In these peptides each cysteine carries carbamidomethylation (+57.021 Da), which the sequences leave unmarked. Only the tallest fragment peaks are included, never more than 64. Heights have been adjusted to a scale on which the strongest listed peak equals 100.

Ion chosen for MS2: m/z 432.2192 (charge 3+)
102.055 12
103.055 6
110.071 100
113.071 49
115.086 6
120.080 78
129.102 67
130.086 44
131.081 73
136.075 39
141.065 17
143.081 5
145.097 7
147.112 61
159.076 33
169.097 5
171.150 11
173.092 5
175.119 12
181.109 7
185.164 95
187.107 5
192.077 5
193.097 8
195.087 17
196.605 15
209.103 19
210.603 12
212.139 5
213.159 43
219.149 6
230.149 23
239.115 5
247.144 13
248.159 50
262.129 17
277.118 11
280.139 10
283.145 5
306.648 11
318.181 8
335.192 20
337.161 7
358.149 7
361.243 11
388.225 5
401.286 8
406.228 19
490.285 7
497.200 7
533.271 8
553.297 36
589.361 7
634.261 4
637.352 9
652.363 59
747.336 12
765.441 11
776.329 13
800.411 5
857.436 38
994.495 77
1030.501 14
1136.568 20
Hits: {"GTAAHGYFELTK": "secure"}
Modifications: none
Formula: C59H87N15O18
Precursor error: +0.3 ppm
Backbone bonds with an ion: 10 of 11
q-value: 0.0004
Neutral mass: 1293.636 Da
Peak identities:
102.055 12 immonium E
103.055 6 n/a
110.071 100 immonium H
113.071 49 n/a
115.086 6 int(AA-28)
120.080 78 immonium F
129.102 67 y1-18
130.086 44 y1-17
131.081 73 a2
136.075 39 immonium Y
141.065 17 b2-18
143.081 5 int(AA)
145.097 7 int(TA-28)
147.112 61 y1
159.076 33 b2
169.097 5 n/a
171.150 11 n/a
173.092 5 int(TA)
175.119 12 n/a
181.109 7 int(AH-28)
185.164 95 n/a
187.107 5 n/a
192.077 5 n/a
193.097 8 n/a
195.087 17 int(HG)
196.605 15 n/a
209.103 19 int(AH)
210.603 12 b5-18(2+)
212.139 5 n/a
213.159 43 n/a
219.149 6 n/a
230.149 23 y2-18
239.115 5 b6-18(2+)
247.144 13 n/a
248.159 50 y2
262.129 17 n/a
277.118 11 int(FE)
280.139 10 int(AAH)
283.145 5 n/a
306.648 11 n/a
318.181 8 n/a
335.192 20 n/a
337.161 7 int(AAHG)
358.149 7 int(HGY)
361.243 11 y3
388.225 5 n/a
401.286 8 n/a
406.228 19 n/a
490.285 7 y4
497.200 7 int(GYFE)
533.271 8 y9(2+)
553.297 36 n/a
589.361 7 n/a
634.261 4 n/a
637.352 9 y5
652.363 59 n/a
747.336 12 n/a
765.441 11 n/a
776.329 13 n/a
800.411 5 y6
857.436 38 y7
994.495 77 y8
1030.501 14 n/a
1136.568 20 y10

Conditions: Proteins were subjected to digestion with trypsin. The instrument was Q Exactive. Where isotope peaks gave a fragment's charge, it was converted to its singly charged m/z.